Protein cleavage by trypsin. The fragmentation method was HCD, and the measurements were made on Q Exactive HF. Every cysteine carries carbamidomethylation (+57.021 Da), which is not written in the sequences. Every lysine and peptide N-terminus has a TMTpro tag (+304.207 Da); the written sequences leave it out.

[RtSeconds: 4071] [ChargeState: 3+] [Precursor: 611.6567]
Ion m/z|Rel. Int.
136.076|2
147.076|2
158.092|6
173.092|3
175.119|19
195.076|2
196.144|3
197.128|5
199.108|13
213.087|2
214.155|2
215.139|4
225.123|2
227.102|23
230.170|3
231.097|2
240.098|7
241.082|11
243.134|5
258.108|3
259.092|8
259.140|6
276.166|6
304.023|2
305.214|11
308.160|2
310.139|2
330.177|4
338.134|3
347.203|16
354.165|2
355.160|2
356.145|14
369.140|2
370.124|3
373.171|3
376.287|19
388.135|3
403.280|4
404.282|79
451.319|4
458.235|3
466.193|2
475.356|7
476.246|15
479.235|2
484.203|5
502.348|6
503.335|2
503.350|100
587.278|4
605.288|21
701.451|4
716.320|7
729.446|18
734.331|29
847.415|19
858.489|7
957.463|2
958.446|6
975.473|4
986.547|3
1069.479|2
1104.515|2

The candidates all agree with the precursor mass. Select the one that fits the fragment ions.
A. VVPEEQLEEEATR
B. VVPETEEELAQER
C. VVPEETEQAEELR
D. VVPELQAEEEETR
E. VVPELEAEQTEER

Option A. The matched b and y ions number 14 for A, 5 for B, 7 for C, 6 for D and 5 for E.

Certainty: very high
Explained peaks:
ion	m/z
b2	503.350
b1	404.282
y6	734.331
internal PE	227.102
y5	605.288
y7	847.415
y1	175.119
a1	376.287
b4	729.446
y3	347.203
y4	476.246
internal PEE	356.145
internal PE-CO	199.108
internal EE-H2O	241.082
cleaved tag	305.214
internal EE	259.092
internal EQ-H2O	240.098
a2	475.356
b5	858.489
y6-H2O	716.320
y2-NH3	259.140
y1-NH3	158.092
y8-NH3	958.446
y2	276.166
internal VP	197.128
internal PEEQ	484.203
internal LE	243.134
y5-H2O	587.278
y8	975.473
y3-NH3	330.177
a4	701.451
internal LE-CO	215.139
internal EEE-H2O	370.124
b6	986.547
internal EQ	258.108
internal AT	173.092
y4-H2O	458.235
internal EEE	388.135
internal PEE-H2O	338.134
internal EE-CO	231.097
y9	1104.515
y8-H2O	957.463
internal LE-H2O	225.123
y8-H2O++	479.235